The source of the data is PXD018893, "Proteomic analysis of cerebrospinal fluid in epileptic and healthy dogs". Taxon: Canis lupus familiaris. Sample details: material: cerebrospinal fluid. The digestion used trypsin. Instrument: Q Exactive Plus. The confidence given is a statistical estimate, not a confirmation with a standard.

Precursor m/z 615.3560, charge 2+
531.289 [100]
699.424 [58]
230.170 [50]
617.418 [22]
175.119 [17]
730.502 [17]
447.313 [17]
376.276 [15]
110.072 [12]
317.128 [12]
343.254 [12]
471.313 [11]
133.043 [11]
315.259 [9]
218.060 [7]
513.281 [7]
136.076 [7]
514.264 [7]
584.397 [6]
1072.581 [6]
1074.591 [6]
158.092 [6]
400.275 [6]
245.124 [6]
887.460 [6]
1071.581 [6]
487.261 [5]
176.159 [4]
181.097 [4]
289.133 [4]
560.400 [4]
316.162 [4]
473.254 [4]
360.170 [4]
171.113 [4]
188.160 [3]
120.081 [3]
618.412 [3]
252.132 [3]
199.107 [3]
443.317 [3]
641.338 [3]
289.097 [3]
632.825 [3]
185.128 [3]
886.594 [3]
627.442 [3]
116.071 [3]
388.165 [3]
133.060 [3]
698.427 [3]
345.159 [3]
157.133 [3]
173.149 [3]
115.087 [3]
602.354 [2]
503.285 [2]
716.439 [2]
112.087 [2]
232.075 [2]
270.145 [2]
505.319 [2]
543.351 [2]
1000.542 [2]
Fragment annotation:
175.119: y1 +R
531.289: y5
887.460: y9
343.254: b1 +(+229.16)-L
400.275: b2 +G
471.313: b3 +A
584.397: b4 +L
699.424: b5 +D
158.092: y1-17
245.124: y2-17
316.162: y3-17
513.281: y5-18
514.264: y5-17
315.259: a1
443.317: a3
157.133: internal-AL-28
171.113: internal-PT-28
181.097: internal-PT-18
185.128: internal-AL
199.107: internal-PT
252.132: internal-PTA-18
270.145: internal-PTA
112.087: Imm-R-17
230.170: intact tag
Possible sequences:
1) (+229.16)-LGALDPTASR, probability 99%
Modified residues: a TMT 6/10/11-plex tag on the N-terminus; Chemical formula: C50[13C]4H93N14[15N]O17; Mass error: -0.3 ppm; Explained intensity: 60%; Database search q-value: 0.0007; Neutral mass: 1228.697 Da